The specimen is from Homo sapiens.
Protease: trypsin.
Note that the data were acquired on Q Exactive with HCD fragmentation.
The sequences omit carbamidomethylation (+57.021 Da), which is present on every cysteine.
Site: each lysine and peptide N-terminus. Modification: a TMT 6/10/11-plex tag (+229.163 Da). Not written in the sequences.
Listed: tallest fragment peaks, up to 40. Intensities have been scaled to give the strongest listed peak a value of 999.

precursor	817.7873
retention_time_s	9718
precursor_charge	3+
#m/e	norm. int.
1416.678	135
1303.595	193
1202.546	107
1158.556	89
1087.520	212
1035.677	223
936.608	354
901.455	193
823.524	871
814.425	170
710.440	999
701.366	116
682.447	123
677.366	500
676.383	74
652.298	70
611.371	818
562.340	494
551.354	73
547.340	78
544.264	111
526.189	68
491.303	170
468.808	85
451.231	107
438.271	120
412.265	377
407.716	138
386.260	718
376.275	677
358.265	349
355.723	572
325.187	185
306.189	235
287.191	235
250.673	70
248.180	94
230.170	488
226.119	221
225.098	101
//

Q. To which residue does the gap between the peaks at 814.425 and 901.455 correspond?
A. The peaks are 87.030 apart, matching serine (S) with residue mass 87.032.

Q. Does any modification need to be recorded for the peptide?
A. Nope.

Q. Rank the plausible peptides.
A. GVPQVLIVITDGESHDADK (near certain)

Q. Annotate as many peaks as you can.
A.
710.440 → b5
823.524 → b6
611.371 → b4
386.260 → b2
376.275 → y1
677.366 → y4
562.340 → y3
230.170 → intact tag
936.608 → b7
358.265 → a2
287.191 → b1
1035.677 → b8
226.119 → internal-PQ
1087.520 → y8
1303.595 → y10
901.455 → y6
325.187 → internal-VPQ
491.303 → y2
814.425 → y5
407.716 → y5(2+)
1416.678 → y11
682.447 → a5
438.271 → internal-PQVL
544.264 → y8(2+)
451.231 → y6(2+)
1202.546 → y9
225.098 → internal-SH
551.354 → internal-PQVLI
652.298 → y10(2+)

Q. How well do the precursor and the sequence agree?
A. Taking 817.7880 as the calculated m/z, the error equals -0.9 ppm.